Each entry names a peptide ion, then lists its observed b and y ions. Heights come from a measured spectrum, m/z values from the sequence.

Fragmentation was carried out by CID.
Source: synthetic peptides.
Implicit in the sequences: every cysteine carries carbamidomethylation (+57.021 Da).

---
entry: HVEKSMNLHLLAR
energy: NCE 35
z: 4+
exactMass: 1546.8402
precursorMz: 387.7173
peakList:
  119.071: 1  # b2^2
  165.429: 1  # b4^3
  175.119: 7  # y1
  180.124: 1  # y3^2
  183.592: 1  # b3^2
  194.440: 1  # b5^3
  237.135: 36  # b2
  238.120: 4  # b6^3
  241.494: 1  # y6^3
  246.156: 31  # y2
  247.640: 6  # b4^2
  276.134: 1  # b7^3
  279.508: 1  # y7^3
  291.156: 4  # b5^2
  305.195: 9  # y5^2
  323.188: 2  # y8^3
  352.199: 12  # y9^3
  359.240: 88  # y3
  359.515: 88  # b9^3
  361.737: 8  # y6^2
  366.177: 8  # b3
  394.897: 2  # y10^3
  413.697: 1  # b7^2
  418.759: 29  # y7^2
  434.904: 5  # b11^3
  437.912: 7  # y11^3
  458.583: 2  # b12^3
  470.239: 5  # b8^2
  470.934: 34  # y12^3
  472.324: 37  # y4
  484.279: 25  # y8^2
  494.272: 19  # b4
  527.795: 17  # y9^2
  538.769: 100  # b9^2
  581.304: 2  # b5
  591.842: 4  # y10^2
  595.311: 14  # b10^2
  609.383: 7  # y5
  651.853: 1  # b11^2
  656.364: 1  # y11^2
  687.372: 1  # b12^2
  712.345: 1  # b6
  722.467: 1  # y6
  826.388: 1  # b7
  836.510: 1  # y7
  939.472: 1  # b8
  967.551: 1  # y8
  1054.583: 1  # y9

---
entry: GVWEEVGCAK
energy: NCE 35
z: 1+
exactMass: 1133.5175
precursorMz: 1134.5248
peakList:
  343.176: 2  # b3
  378.181: 21  # y3
  435.202: 100  # y4
  472.219: 6  # b4
  534.270: 71  # y5
  601.262: 26  # b5
  663.313: 63  # y6
  700.330: 29  # b6
  757.352: 14  # b7
  792.356: 35  # y7
  917.382: 37  # b8
  978.435: 89  # y8
  988.419: 53  # b9
  1077.503: 3  # y9

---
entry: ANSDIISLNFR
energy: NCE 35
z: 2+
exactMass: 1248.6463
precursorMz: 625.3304
peakList:
  175.119: 1  # y1
  186.087: 2  # b2
  273.119: 2  # b3
  322.187: 8  # y2
  375.219: 1  # y6^2
  388.146: 7  # b4
  431.761: 1  # y7^2
  436.230: 31  # y3
  489.274: 1  # y8^2
  501.230: 43  # b5
  532.790: 4  # y9^2
  549.314: 19  # y4
  589.812: 4  # y10^2
  614.314: 29  # b6
  636.346: 90  # y5
  701.346: 6  # b7
  749.430: 100  # y6
  814.430: 9  # b8
  862.515: 17  # y7
  928.473: 4  # b9
  977.541: 9  # y8
  1064.573: 18  # y9
  1075.542: 3  # b10

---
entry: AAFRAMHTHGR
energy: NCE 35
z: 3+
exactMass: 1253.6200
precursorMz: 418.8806
peakList:
  143.081: 11  # b2
  175.119: 13  # y1
  185.103: 17  # y3^2
  223.629: 1  # b4^2
  232.140: 28  # y2
  235.627: 32  # y4^2
  259.148: 1  # b5^2
  290.150: 24  # b3
  304.157: 24  # y5^2
  324.668: 2  # b6^2
  369.199: 97  # y3
  393.197: 96  # b7^2
  405.195: 5  # y7^2
  443.721: 62  # b8^2
  446.251: 6  # b4
  470.247: 100  # y4
  483.246: 6  # y8^2
  512.251: 7  # b9^2
  517.288: 17  # b5
  540.761: 23  # b10^2
  556.780: 71  # y9^2
  592.299: 22  # y10^2
  607.306: 15  # y5
  648.329: 60  # b6
  738.346: 1  # y6
  785.388: 25  # b7
  809.384: 1  # y7
  886.435: 2  # b8

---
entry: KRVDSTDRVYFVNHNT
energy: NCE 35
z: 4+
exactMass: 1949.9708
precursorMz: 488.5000
peakList:
  143.105: 1  # b2^2
  167.104: 1  # b4^3
  186.087: 1  # y3^2
  192.640: 1  # b3^2
  196.115: 1  # b5^3
  234.108: 16  # y2
  243.109: 4  # y4^2
  250.153: 29  # b4^2
  268.140: 12  # b7^3
  285.203: 8  # b2
  292.643: 9  # y5^2
  293.669: 4  # b5^2
  320.174: 3  # b8^3
  344.193: 3  # b6^2
  353.196: 5  # b9^3
  366.177: 16  # y6^2
  371.167: 20  # y3
  384.272: 4  # b3
  407.551: 17  # b10^3
  422.207: 8  # y10^3
  447.709: 40  # y7^2
  455.890: 12  # y11^3
  456.574: 38  # b11^3
  484.900: 1  # y12^3
  489.597: 1  # b12^3
  497.243: 1  # y8^2
  499.299: 6  # b4
  523.243: 3  # y13^3
  527.611: 10  # b13^3
  529.291: 6  # b9^2
  575.294: 11  # y9^2
  584.279: 45  # y5
  586.331: 5  # b5
  608.299: 29  # y15^3
  610.823: 69  # b10^2
  611.311: 69  # b15^3
  632.807: 18  # y10^2
  683.331: 17  # y11^2
  684.357: 87  # b11^2
  687.378: 4  # b6
  726.847: 100  # y12^2
  731.347: 15  # y6
  733.891: 13  # b12^2
  784.360: 2  # y13^2
  790.913: 80  # b13^2
  802.405: 2  # b7
  833.895: 1  # y14^2
  859.442: 1  # b14^2
  894.410: 2  # y7
  916.464: 1  # b15^2
  993.479: 1  # y8
  1149.580: 1  # y9
  1220.638: 1  # b10

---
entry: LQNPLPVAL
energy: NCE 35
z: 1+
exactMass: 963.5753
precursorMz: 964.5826
peakList:
  302.207: 1  # y3
  356.193: 5  # b3
  399.260: 52  # y4
  453.246: 7  # b4
  512.344: 4  # y5
  566.330: 40  # b5
  609.397: 100  # y6
  663.382: 2  # b6
  723.440: 87  # y7
  762.451: 74  # b7
  833.488: 92  # b8
  851.499: 37  # y8

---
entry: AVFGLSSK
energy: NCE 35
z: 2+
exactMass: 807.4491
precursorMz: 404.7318
peakList:
  147.113: 1  # y1
  171.113: 25  # b2
  234.145: 1  # y2
  246.145: 1  # y5^2
  318.181: 5  # b3
  319.679: 11  # y6^2
  321.177: 2  # y3
  369.213: 1  # y7^2
  375.203: 1  # b4
  434.261: 2  # y4
  488.287: 2  # b5
  491.282: 11  # y5
  575.319: 1  # b6
  638.351: 100  # y6
  662.351: 1  # b7
  737.419: 1  # y7

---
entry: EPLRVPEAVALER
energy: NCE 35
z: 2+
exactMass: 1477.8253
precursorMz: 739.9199
peakList:
  227.103: 1  # b2
  304.162: 1  # y2
  340.187: 1  # b3
  394.219: 1  # y7^2
  411.229: 1  # b7^2
  417.246: 1  # y3
  446.748: 1  # b8^2
  488.283: 1  # y4
  492.280: 1  # y9^2
  496.282: 2  # b9^2
  496.288: 2  # b4
  531.801: 1  # b10^2
  570.330: 2  # y10^2
  587.351: 1  # y5
  588.343: 1  # b11^2
  595.356: 2  # b5
  626.872: 5  # y11^2
  652.864: 1  # b12^2
  658.388: 8  # y6
  675.399: 100  # y12^2
  692.409: 2  # b6
  787.431: 1  # y7
  821.452: 5  # b7
  884.484: 16  # y8
  892.489: 1  # b8
  983.552: 7  # y9
  991.557: 2  # b9
  1062.594: 1  # b10
  1139.653: 1  # y10
  1175.678: 3  # b11
  1252.737: 1  # y11
  1304.721: 6  # b12
  1349.790: 1  # y12

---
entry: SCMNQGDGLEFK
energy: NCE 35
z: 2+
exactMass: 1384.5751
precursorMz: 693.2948
peakList:
  248.070: 30  # b2
  294.181: 33  # y2
  379.110: 14  # b3
  423.224: 30  # y3
  447.222: 3  # y8^2
  493.153: 16  # b4
  504.243: 3  # y9^2
  536.308: 8  # y4
  569.763: 12  # y10^2
  593.329: 40  # y5
  621.212: 37  # b5
  649.779: 19  # y11^2
  678.233: 9  # b6
  708.356: 17  # y6
  765.378: 100  # y7
  793.260: 23  # b7
  850.282: 3  # b8
  893.436: 35  # y8
  963.366: 17  # b9
  1007.479: 80  # y9
  1092.408: 25  # b10
  1138.520: 85  # y10
  1239.477: 11  # b11

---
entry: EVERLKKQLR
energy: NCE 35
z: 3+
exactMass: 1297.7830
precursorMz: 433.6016
peakList:
  144.605: 1  # y2^2
  175.119: 11  # y1
  208.634: 1  # y3^2
  229.118: 3  # b2
  257.635: 1  # b4^2
  272.682: 41  # y4^2
  288.203: 15  # y2
  336.729: 8  # y5^2
  358.161: 6  # b3
  378.224: 1  # b6^2
  393.271: 4  # y6^2
  416.262: 90  # y3
  442.272: 4  # b7^2
  471.322: 30  # y7^2
  506.301: 3  # b8^2
  514.262: 2  # b4
  535.843: 46  # y8^2
  544.357: 100  # y4
  562.843: 11  # b9^2
  585.378: 10  # y9^2
  627.346: 4  # b5
  672.452: 4  # y5
  755.441: 9  # b6
  785.536: 1  # y6
  883.536: 1  # b7
  1124.679: 1  # b9